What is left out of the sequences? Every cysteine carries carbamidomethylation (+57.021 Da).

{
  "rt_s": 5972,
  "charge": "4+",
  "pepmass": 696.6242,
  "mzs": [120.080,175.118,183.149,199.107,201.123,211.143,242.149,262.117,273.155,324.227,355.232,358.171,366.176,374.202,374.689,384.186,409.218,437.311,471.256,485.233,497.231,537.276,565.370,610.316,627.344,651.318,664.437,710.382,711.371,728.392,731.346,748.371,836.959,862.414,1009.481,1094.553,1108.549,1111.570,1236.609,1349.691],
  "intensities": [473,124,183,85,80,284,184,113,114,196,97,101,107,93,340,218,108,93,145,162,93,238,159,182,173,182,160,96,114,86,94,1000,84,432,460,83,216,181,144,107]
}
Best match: ISGNVGVTPTGQPLILQVFNPNGAAYR
Confidence: 99%
Mods: none
Molecular formula: C125H199N35O37
Precursor error: -3.2 ppm
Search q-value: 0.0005
From protein: PEFG-CTERM sorting domain-containing protein (NVIE_013530, A0A060HPV9)
Observed mass: 2782.468 Da
Order not shown by the fragments: I1-S2, G3-V5, G6-V7, P9-Q12, P13-I15, G23-A24, A25-Y26
Fragment assignments: imm(F) (120.080) | y(1) (175.118) | internal PL-CO (183.149) | internal TP (199.107) | b(2) (201.123) | internal PL (211.143) | internal LQ (242.149) | internal FN (262.117) | internal PLI (324.227) | internal ILQ (355.232) | internal SGNV (358.171) | y(7)-NH3++ (366.176) | y(7)++ (374.689) | internal PTGQ (384.186) | y(3) (409.218) | internal PLIL (437.311) | b(5) (471.256) | y(5) (537.276) | internal PLILQ (565.370) | b(7)-NH3 (610.316) | b(7) (627.344) | y(6) (651.318) | internal PLILQV (664.437) | b(8)-H2O (710.382) | b(8)-NH3 (711.371) | b(8) (728.392) | y(7)-NH3 (731.346) | y(7) (748.371) | y(15)++ (836.959) | y(8) (862.414) | y(9) (1009.481) | b(12)-NH3 (1094.553) | y(10) (1108.549) | b(12) (1111.570) | y(11) (1236.609) | y(12) (1349.691)

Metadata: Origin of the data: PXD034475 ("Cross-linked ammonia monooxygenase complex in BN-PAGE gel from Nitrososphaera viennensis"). Organism of origin: Nitrososphaera viennensis EN76. Experimental condition: strain: EN76; material: membrane protein complex (ammonia monooxygenase band); treatment: DSSO cross-linking; medium: freshwater medium with ammonium chloride and pyruvate, continuous culture; extract: DDM membrane extract, BN-PAGE band 7. The digestion used trypsin. Spectra from Q Exactive HF, fragmentation method HCD.